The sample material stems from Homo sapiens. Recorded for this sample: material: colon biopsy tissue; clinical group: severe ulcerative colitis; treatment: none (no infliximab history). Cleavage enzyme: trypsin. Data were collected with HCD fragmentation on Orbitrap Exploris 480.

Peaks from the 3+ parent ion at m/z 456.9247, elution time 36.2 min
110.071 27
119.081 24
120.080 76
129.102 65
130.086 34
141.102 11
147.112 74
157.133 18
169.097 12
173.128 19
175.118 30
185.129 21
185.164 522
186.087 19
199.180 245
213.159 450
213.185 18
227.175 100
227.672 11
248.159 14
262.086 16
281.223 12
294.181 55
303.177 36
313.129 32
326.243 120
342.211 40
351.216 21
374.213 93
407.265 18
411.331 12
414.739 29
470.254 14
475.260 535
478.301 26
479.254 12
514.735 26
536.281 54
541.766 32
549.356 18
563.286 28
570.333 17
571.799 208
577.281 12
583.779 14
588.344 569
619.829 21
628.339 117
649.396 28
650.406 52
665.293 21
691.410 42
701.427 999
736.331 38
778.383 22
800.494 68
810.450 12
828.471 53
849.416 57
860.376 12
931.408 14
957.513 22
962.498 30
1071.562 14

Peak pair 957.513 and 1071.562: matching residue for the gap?
The gap is 114.049, which matches asparagine (N), residue mass 114.043.

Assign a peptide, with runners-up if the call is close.
ILANEHNVALFK, very high, 99%

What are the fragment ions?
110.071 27 imm(H)
119.081 24 ?
120.080 76 imm(F)
129.102 65 y1-H2O
130.086 34 y1-NH3
141.102 11 ?
147.112 74 y1
157.133 18 ?
169.097 12 ?
173.128 19 ?
175.118 30 ?
185.129 21 ?
185.164 522 ?
186.087 19 ?
199.180 245 a2
213.159 450 ?
213.185 18 ?
227.175 100 b2
227.672 11 ?
248.159 14 ?
262.086 16 ?
281.223 12 ?
294.181 55 y2
303.177 36 ?
313.129 32 ?
326.243 120 ?
342.211 40 ?
351.216 21 ?
374.213 93 ?
407.265 18 y3
411.331 12 ?
414.739 29 y7++
470.254 14 y8-H2O++
475.260 535 ?
478.301 26 y4
479.254 12 ?
514.735 26 ?
536.281 54 y9++
541.766 32 ?
549.356 18 ?
563.286 28 y10-NH3++
570.333 17 ?
571.799 208 y10++
577.281 12 ?
583.779 14 ?
588.344 569 ?
619.829 21 y11-NH3++
628.339 117 y11++
649.396 28 ?
650.406 52 ?
665.293 21 ?
691.410 42 y6
701.427 999 ?
736.331 38 ?
778.383 22 ?
800.494 68 ?
810.450 12 ?
828.471 53 y7
849.416 57 ?
860.376 12 ?
931.408 14 ?
957.513 22 y8
962.498 30 b9
1071.562 14 y9